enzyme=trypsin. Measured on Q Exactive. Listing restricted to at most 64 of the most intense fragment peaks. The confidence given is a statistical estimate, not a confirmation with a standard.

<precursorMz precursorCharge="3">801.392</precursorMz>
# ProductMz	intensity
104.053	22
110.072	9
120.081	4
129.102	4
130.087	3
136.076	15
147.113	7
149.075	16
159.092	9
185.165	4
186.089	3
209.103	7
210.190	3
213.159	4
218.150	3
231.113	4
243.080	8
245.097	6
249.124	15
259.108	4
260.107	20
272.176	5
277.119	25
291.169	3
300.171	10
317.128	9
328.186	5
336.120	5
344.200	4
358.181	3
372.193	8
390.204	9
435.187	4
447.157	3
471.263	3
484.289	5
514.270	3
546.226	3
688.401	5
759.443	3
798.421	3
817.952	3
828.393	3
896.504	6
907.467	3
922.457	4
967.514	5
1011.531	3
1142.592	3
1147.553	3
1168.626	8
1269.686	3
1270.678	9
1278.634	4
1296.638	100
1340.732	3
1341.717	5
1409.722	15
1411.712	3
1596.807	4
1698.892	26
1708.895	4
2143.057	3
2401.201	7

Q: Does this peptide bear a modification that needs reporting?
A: No, nothing to report.

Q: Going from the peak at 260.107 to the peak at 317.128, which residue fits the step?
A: For a gap of 57.021, the match is glycine (G), with residue mass 57.021.

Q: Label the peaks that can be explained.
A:
104.053  imm. M
110.072  imm. H
129.102  y1-H2O
130.087  y1-NH3
136.076  imm. Y
147.113  y1
159.092  imm. W
185.165  internal-VL-CO
186.089  internal-QG
209.103  internal-HA
213.159  internal-VL
218.150  y2
243.080  b2-NH3
260.107  b2
272.176  internal-LW-CO
300.171  internal-LW
317.128  b3
328.186  internal-DVL
336.120  internal-GYD
435.187  internal-GYDV
514.270  internal-DVLW
688.401  y7
759.443  y8
896.504  y9
1011.531  y10
1278.634  y13-H2O
1296.638  y13
1409.722  y14
1708.895  y16
2143.057  y20

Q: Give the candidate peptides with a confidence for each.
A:
- MQGYDVLWLPGMDHAGIATQAK [99%]

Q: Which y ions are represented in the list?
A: y1, y2, y7, y8, y9, y10, y13, y14, y16 and y20.